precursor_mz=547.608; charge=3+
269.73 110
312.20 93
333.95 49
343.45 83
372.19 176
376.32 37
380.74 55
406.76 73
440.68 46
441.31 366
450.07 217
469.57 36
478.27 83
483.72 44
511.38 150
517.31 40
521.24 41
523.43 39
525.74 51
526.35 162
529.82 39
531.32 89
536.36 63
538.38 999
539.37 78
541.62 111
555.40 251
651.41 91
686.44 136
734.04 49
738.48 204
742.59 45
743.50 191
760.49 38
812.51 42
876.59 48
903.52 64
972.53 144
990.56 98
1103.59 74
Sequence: [+229.1629]-LPDMGC[+57.0215]SLPEHR
Reliability: near certain, 99%
Mods: a TMT 6/10/11-plex tag on the N-terminus and carbamidomethylation on C6 | Chemical formula: C66[13C]4H114N19[15N]O21S2 | Monoisotopic mass: 1639.8013 Da | Intensity explained: 72% | Backbone bonds with an ion: 10 of 11 | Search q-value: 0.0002 | Source protein: Rho GTPase-activating protein 32 (ARHGAP32, A7KAX9) | Protein positions: 1867-1878 | Species: Homo sapiens | Stretches of unproven order: P2-D3
Fragment annotation:
| m/z | ion |
|---|---|
| 269.73 | y4^2+ |
| 312.20 | y2 |
| 343.45 | b1 |
| 441.31 | y3 |
| 450.07 | y7^2+ |
| 478.27 | y8^2+ |
| 521.24 | y4-17 |
| 538.38 | y4 |
| 539.37 | y4 M+1 |
| 541.62 | prec-18^3+ |
| 555.40 | b3 |
| 651.41 | y5 |
| 686.44 | b4 |
| 734.04 | b11^2+ |
| 738.48 | y6 |
| 743.50 | b5 |
| 903.52 | b6 |
| 972.53 | b7-18 |
| 990.56 | b7 |
| 1103.59 | b8 |

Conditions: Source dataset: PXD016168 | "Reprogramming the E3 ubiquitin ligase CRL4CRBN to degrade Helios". The sample was obtained from Homo sapiens. Protein cleavage by trypsin. The measurements used Orbitrap Fusion Lumos as the mass spectrometer and CID for fragmentation. Expect fragment mass errors of up to 0.5 m/z.